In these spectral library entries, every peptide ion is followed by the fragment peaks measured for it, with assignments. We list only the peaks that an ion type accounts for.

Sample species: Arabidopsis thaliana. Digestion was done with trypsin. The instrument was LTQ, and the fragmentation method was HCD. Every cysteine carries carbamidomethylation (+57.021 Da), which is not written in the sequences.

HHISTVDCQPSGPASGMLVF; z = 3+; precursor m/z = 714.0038
101.071 7 = imm Q
104.053 9 = imm M
110.071 6 = imm H
120.081 100 = imm F
133.042 6 = imm C(cam)
166.086 41 = y1
265.155 15 = y2
275.124 7 = b2
370.197 5 = b3-H2O
388.207 4 = b3
395.693 6 = b7^2+
410.200 5 = PSGPA internal
539.735 5 = b9^2+
675.357 8 = b6
744.340 7 = b14^2+
778.847 4 = b15-H2O^2+
790.383 12 = b7
807.357 17 = b16-H2O^2+
816.361 22 = b16^2+
881.876 12 = b17^2+
950.414 5 = b8
979.443 5 = b19-NH3^2+
1044.521 6 = y11-H2O
1078.467 20 = b9
Match confidence: 0.99